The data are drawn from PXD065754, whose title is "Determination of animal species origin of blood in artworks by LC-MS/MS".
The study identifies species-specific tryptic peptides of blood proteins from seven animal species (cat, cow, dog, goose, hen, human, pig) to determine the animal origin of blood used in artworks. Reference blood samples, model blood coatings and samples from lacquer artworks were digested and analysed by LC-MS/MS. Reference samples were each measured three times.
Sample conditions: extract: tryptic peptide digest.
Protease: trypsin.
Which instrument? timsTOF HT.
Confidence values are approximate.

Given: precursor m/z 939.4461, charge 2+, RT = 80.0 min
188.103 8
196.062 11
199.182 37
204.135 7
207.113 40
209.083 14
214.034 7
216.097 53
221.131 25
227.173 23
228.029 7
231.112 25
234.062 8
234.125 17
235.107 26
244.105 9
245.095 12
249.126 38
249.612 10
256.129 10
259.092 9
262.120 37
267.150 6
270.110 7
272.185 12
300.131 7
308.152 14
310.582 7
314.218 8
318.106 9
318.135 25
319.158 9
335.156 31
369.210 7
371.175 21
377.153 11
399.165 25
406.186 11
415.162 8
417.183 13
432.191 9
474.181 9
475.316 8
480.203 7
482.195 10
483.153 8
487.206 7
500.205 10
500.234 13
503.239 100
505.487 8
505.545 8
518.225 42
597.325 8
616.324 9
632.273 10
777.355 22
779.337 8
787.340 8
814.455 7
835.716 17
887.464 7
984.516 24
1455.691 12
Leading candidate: [-17.0265]-QASFTNFDPTGLLPAC[+57.0215]R
Match confidence: near certain
Modified residues: cyclisation to pyroglutamate on the N-terminus and carbamidomethylation on C16 | Formula: C83H124N22O26S | Monoisotopic mass: 1876.8778 Da | Matched intensity: 31% | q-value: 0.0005
Peak annotations:
335.156  y2
406.186  y3
503.239  y4
616.324  y5
887.464  y8
984.516  y9
270.110  b3
417.183  b4
518.225  b5
632.273  b6
779.337  b7
399.165  b4-H2O
500.205  b5-H2O
1455.691  b14-NH3
256.129  int. PTG